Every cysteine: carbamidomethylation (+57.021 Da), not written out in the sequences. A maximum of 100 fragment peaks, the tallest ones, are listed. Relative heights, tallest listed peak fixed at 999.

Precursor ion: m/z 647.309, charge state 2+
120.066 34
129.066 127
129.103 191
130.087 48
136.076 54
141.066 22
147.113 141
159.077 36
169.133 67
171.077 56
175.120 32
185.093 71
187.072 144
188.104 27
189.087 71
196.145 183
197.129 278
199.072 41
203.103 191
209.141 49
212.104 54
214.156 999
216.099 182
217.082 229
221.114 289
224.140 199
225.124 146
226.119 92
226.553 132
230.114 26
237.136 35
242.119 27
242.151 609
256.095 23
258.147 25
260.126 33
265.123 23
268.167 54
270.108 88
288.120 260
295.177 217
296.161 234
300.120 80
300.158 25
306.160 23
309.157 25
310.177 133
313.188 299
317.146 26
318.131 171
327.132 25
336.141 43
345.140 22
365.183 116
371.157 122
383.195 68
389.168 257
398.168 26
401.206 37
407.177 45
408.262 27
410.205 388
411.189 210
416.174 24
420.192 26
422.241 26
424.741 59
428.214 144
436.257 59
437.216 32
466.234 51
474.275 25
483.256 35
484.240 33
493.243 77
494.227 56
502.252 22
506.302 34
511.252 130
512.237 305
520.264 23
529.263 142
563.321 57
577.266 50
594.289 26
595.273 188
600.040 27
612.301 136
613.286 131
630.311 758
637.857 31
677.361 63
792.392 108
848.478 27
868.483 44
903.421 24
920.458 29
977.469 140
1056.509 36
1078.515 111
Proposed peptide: TNTGQDNGPVYK
Confidence: probable, 90%
Lower-ranked matches: none found
Modifications: none; Chemical formula: C54H84N16O21; Matched intensity: 13%; Bonds covered: 9 of 11; Protein match: Short-chain dehydrogenase (Ferpe_1065, H9UCC9); Residues the ladder does not order: T1-N2, P9-V10
Peak annotations:
| m/z | ion |
|---|---|
| 129.10 | y1-H2O |
| 216.10 | b2 |
| 147.11 | y1 |
| 977.47 | y9 |
| 310.18 | y2 |
| 1078.52 | y10 |
| 792.39 | y7 |
| 300.12 | b3-NH3 |
| 677.36 | y6 |
| 563.32 | y5 |
| 136.08 | immonium Y |
| 130.09 | y1-NH3 |
| 199.07 | b2-NH3 |
| 506.30 | y4 |
| 920.46 | y8 |
| 188.10 | a2 |
| 317.15 | b3 |
| 903.42 | y8-NH3 |

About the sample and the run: Species sampled: Fervidobacterium pennivorans DSM 9078. The sample: strain: DSM 9078; genome: CP003260. Digestion of the proteins employed trypsin. Mass spectrometer: Orbitrap Exploris 480.